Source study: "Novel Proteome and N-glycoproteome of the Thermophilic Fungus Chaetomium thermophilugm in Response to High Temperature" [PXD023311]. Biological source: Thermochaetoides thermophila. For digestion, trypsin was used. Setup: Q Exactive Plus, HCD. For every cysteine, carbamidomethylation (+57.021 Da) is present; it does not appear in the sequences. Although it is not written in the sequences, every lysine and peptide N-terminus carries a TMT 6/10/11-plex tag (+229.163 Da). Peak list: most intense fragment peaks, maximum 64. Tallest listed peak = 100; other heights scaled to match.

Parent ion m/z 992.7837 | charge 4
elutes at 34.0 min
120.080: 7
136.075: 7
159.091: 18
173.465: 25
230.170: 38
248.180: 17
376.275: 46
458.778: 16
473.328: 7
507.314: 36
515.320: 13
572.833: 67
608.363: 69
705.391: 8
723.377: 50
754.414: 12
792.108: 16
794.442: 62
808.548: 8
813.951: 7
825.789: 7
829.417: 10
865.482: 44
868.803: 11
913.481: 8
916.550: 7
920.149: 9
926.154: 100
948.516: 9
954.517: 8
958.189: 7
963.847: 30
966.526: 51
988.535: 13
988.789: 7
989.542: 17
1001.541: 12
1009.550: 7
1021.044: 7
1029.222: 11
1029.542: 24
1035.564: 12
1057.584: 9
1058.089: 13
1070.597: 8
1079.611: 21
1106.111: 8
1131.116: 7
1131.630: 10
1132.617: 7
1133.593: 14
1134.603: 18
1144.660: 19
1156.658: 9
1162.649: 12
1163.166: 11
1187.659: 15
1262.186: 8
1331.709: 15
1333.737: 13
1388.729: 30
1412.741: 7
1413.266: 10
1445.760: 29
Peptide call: KEAEIN(deam)GEDPDKVFLTEGDILTAWTMK
Match probability: 99%
Modifications: deamidation on N6
Mass error: -6.4 ppm
Protein: Uncharacterized protein (CTHT_0003820, G0RZQ7)
Peak annotations: y1 = 376.275, y2 = 507.314, y3 = 608.363, y4 = 794.442, y5 = 865.482, y6 = 966.526, y7 = 1079.611, y18^2+ = 1262.186, y21^2+ = 1412.741, b4 = 916.550, b4^2+ = 458.778, b5^2+ = 515.320, b6 = 1144.660, b6^2+ = 572.833, b9 = 1445.760, b9^2+ = 723.377, b11^2+ = 829.417, b13^2+ = 1057.584, b13^3+ = 705.391, b14^2+ = 1131.116, b14^3+ = 754.414, b15^2+ = 1187.659, b15^3+ = 792.108, b16^3+ = 825.789, b17^3+ = 868.803, b19^2+ = 1388.729, b19^3+ = 926.154, b20^3+ = 963.847, b21^3+ = 1001.541, y6-H2O = 948.516, prec-NH3^4+ = 988.535, Imm-F = 120.080, Imm-W = 159.091, whole tag = 230.170, prec-NH3^4+ M+1 = 988.789, b13^2+ M+1 = 1058.089